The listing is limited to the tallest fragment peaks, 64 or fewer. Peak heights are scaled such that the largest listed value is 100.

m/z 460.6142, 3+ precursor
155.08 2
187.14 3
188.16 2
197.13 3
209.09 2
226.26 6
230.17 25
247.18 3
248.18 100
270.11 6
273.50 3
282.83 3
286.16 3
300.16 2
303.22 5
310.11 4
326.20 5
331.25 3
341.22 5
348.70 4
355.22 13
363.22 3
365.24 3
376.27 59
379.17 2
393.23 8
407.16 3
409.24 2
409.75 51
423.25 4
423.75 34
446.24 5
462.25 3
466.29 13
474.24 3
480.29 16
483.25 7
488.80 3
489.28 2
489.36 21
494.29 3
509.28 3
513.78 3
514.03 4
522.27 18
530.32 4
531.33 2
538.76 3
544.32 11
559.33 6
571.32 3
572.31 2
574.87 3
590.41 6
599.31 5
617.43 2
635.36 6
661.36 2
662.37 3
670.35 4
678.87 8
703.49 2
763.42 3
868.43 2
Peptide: [TMT6plex]-YELQQIK[TMT6plex] (50%) / [TMT6plex]-YEIQQLK[TMT6plex] (50%)
Neutral mass: 1378.821 Da
Labelled peaks, taking the likeliest candidate: 376.27 (y1), 489.36 (y2), 617.43 (y3), 393.23 (b1), 522.27 (b2), 635.36 (b3), 763.42 (b4), 365.24 (a1), 494.29 (a2), 230.17 (tag ion)

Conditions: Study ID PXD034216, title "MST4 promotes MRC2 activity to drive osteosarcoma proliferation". Source species: Homo sapiens. Sample details: strain: SaOS-2; material: osteosarcoma cells; tmt mix: MST4 overexpression and empty vector control, three replicates each. The enzyme used for digestion was trypsin. Mass spectrometer Orbitrap Fusion, fragmentation HCD.